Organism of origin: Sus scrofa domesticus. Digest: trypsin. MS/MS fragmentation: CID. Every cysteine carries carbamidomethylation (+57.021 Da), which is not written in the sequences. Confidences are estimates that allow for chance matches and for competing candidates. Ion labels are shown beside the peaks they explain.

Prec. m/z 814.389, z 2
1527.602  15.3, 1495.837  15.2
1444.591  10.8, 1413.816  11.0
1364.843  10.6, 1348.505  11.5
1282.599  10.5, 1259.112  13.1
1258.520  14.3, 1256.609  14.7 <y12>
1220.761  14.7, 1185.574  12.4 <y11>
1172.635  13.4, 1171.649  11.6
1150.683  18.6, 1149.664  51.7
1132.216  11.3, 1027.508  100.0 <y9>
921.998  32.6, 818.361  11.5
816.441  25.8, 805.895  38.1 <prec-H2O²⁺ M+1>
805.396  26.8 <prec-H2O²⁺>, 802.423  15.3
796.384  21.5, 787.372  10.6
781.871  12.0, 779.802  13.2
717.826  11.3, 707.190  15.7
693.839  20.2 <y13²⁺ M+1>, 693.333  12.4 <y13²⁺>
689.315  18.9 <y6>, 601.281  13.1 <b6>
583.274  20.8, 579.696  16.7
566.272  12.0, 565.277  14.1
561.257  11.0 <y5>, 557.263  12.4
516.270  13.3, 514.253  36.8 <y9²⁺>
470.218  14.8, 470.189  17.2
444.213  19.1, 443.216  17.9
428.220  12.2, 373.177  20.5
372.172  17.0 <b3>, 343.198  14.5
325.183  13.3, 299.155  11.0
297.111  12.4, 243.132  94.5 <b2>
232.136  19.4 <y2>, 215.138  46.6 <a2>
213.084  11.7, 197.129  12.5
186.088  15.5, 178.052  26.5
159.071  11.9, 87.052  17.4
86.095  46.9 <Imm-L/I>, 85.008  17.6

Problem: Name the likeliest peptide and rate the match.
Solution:
#1 LEEAGTPQLQEEAGR (confidence 0.99)

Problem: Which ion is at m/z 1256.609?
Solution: m/z 1256.609 is labelled y12, which refers to the last 12 residues (AGTPQLQEEAGR), charge 1+.

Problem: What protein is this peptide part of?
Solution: Pentraxin-related protein PTX3 (PTX3, A0A8D0NSX3), residues 134 to 148.